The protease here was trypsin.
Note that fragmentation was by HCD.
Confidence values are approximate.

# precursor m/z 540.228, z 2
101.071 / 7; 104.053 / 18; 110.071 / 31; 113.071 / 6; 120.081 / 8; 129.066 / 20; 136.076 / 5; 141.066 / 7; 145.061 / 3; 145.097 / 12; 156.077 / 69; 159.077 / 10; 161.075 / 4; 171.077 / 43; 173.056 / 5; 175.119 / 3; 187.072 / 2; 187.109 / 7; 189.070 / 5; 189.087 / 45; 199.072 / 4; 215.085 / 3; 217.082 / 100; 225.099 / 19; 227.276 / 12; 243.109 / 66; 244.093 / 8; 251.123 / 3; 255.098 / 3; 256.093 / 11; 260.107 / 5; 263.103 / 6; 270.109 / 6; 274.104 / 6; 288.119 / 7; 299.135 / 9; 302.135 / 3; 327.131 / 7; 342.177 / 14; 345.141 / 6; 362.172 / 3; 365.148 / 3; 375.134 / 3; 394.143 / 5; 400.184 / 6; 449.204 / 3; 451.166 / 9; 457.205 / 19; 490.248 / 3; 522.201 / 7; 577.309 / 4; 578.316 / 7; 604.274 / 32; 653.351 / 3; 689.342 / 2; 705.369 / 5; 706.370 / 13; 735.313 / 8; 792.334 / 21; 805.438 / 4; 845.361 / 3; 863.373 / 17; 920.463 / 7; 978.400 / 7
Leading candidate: TDAGMFDVSH (99%)
Modified residues: none; Chemical formula: C45H66N12O17S; Calculated monoisotopic mass: 1078.4390 Da; Intensity explained: 76%; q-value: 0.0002; Measured neutral mass: 1078.441 Da; Cleavage: one end was not made by the enzyme
Ions assigned: [(101.071, "int AG-CO"), (104.053, "immonium M"), (110.071, "immonium H"), (120.081, "immonium F"), (129.066, "int AG"), (156.077, "y1"), (159.077, "int DA-CO"), (161.075, "int GM-CO"), (187.072, "int DA"), (187.109, "int VS"), (189.070, "int GM"), (189.087, "a2"), (199.072, "b2-H2O"), (217.082, "b2"), (225.099, "y2-H2O"), (243.109, "y2"), (244.093, "int DAG"), (260.107, "int AGM"), (263.103, "int FD"), (270.109, "b3-H2O"), (288.119, "b3"), (302.135, "int DVS"), (327.131, "b4-H2O"), (342.177, "y3"), (345.141, "b4"), (362.172, "int FDV"), (375.134, "int DAGM"), (394.143, "int MFD"), (449.204, "int FDVS"), (451.166, "int GMFD"), (457.205, "y4"), (604.274, "y5"), (735.313, "y6"), (792.334, "y7"), (845.361, "y8-H2O"), (863.373, "y8"), (978.400, "y9")]